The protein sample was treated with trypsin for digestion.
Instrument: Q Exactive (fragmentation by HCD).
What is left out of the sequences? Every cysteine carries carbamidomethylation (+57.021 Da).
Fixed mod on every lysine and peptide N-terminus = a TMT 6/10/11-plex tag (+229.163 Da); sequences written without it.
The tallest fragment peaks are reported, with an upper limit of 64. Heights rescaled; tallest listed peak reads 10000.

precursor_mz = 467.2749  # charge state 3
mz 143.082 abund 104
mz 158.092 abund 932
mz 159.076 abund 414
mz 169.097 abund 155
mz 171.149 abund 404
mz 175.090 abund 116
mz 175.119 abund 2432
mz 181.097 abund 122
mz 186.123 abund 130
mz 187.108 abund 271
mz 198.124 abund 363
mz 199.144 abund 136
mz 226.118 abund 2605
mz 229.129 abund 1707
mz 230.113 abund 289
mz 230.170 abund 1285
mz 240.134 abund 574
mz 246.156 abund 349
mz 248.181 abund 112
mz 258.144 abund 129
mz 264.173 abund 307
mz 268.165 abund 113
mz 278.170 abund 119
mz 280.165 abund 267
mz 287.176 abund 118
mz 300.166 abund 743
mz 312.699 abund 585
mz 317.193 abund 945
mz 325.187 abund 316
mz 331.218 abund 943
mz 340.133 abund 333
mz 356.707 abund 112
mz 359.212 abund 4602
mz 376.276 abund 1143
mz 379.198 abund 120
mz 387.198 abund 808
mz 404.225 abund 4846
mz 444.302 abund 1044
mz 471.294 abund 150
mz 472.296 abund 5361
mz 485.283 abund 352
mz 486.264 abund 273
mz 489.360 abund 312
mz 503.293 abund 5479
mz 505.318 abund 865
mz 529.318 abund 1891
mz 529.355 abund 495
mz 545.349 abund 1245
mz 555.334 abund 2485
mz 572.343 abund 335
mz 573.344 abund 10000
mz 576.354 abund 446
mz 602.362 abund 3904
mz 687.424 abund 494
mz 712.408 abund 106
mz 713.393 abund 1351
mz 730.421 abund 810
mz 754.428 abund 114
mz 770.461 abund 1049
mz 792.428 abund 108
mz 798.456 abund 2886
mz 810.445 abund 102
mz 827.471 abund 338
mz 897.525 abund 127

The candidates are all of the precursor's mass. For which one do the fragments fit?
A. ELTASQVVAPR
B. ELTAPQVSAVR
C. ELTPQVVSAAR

C fits best. b and y ions matched: 5 for A, 5 for B and 13 for C.

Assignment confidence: very strong
Peaks accounted for: 175.119 (y1), 246.156 (y2), 317.193 (y3), 404.225 (y4), 503.293 (y5), 602.362 (y6), 730.421 (y7), 827.471 (y8), 359.212 (b1), 472.296 (b2), 573.344 (b3), 798.456 (b5), 897.525 (b6), 158.092 (y1-NH3), 229.129 (y2-NH3), 300.166 (y3-NH3), 387.198 (y4-NH3), 485.283 (y5-H2O), 486.264 (y5-NH3), 712.408 (y7-H2O), 713.393 (y7-NH3), 356.707 (y7-H2O++), 810.445 (y8-NH3), 555.334 (b3-H2O), 331.218 (a1), 444.302 (a2), 545.349 (a3), 770.461 (a5), 143.082 (int(AA)), 159.076 (int(SA)), 169.097 (int(VS-H2O)), 171.149 (int(VV-CO)), 187.108 (int(VS)), 198.124 (int(PQ-CO)), 199.144 (int(VV)), 226.118 (int(PQ)), 230.113 (int(SAA)), 240.134 (int(VSA-H2O)), 258.144 (int(VSA)), 325.187 (int(PQV)), 230.170 (intact tag)